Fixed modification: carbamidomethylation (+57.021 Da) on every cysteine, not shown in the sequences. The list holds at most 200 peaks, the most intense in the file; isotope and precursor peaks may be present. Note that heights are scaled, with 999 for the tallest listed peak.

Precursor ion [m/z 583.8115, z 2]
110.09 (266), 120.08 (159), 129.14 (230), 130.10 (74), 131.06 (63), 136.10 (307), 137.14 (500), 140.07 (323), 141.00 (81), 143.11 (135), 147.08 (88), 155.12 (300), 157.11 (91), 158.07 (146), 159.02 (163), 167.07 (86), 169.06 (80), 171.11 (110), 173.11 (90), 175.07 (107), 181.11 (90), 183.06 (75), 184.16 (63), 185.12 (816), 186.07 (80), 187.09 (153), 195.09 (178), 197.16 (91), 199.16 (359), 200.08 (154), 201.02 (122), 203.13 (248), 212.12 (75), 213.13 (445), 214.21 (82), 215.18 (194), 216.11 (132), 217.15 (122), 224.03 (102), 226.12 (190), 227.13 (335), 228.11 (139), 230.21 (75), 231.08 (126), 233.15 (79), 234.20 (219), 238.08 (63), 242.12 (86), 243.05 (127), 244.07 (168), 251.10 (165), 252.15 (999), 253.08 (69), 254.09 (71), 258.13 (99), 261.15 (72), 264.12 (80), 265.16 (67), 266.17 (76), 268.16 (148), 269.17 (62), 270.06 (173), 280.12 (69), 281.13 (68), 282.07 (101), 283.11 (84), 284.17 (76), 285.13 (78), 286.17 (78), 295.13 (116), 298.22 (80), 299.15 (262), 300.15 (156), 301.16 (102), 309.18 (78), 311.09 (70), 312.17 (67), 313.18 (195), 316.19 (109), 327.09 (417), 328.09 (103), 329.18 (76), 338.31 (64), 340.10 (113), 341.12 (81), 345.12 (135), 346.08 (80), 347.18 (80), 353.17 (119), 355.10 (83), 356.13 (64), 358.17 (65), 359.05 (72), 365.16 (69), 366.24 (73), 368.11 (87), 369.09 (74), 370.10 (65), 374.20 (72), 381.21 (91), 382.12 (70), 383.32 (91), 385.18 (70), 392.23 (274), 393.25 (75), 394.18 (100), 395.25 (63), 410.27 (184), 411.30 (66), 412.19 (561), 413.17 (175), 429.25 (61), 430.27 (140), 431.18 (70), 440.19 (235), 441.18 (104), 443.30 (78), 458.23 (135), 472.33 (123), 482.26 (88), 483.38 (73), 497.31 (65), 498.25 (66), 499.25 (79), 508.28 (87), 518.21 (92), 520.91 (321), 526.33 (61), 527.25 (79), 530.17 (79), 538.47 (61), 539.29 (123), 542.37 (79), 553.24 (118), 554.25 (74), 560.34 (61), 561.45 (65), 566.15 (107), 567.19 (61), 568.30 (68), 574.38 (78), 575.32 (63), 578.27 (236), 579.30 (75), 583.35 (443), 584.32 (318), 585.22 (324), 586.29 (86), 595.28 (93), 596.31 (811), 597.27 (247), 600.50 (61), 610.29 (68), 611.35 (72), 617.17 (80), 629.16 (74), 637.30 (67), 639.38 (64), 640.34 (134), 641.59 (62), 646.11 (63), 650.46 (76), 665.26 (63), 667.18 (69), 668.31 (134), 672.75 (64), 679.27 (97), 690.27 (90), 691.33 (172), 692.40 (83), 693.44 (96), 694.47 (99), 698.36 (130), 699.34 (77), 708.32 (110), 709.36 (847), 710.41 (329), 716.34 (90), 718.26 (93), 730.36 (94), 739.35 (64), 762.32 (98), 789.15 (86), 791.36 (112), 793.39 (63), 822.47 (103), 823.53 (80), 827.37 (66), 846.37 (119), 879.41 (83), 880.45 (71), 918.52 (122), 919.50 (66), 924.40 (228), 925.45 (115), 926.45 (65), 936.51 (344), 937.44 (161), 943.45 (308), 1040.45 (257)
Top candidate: ETGGILGEGTPK(+8.01) (confidence 99%)
Modified residues: a heavy SILAC label on K12
Chemical formula: C43[13C]6H83N11[15N]2O19
Monoisotopic mass: 1165.6070 Da
Bonds covered: 10 of 11
Source protein: Chloride channel CLIC-like protein 1 (CLCC1, Q96S66)
Residues: 473-484
Protein's organism: Homo sapiens
Neutral mass: 1165.608 Da
Order not shown by the fragments: E1-T2
What each peak is: 155.12 y1, 252.15 y2, 353.17 y3, 410.27 y4, 539.29 y5, 596.31 y6, 709.36 y7, 822.47 y8, 412.19 y8^2, 879.41 y9, 936.51 y10, 231.08 b2, 345.12 b4, 458.23 b5, 137.14 y1-H2O, 234.20 y2-H2O, 392.23 y4-H2O, 578.27 y6-H2O, 691.33 y7-H2O, 918.52 y10-H2O, 213.13 b2-H2O, 270.06 b3-H2O, 327.09 b4-H2O, 440.19 b5-H2O, 553.24 b6-H2O, 610.29 b7-H2O, 739.35 b8-H2O, 203.13 a2, 430.27 a5, 411.30 y4 M+1, 597.27 y6 M+1, 710.41 y7 M+1, 937.44 y10 M+1

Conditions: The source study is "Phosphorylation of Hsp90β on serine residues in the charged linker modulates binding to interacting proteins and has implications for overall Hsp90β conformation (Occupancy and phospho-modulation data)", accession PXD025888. Taxon: Homo sapiens. Instrument used: Orbitrap Fusion. The fragment scans are low resolution (about ±0.5 m/z).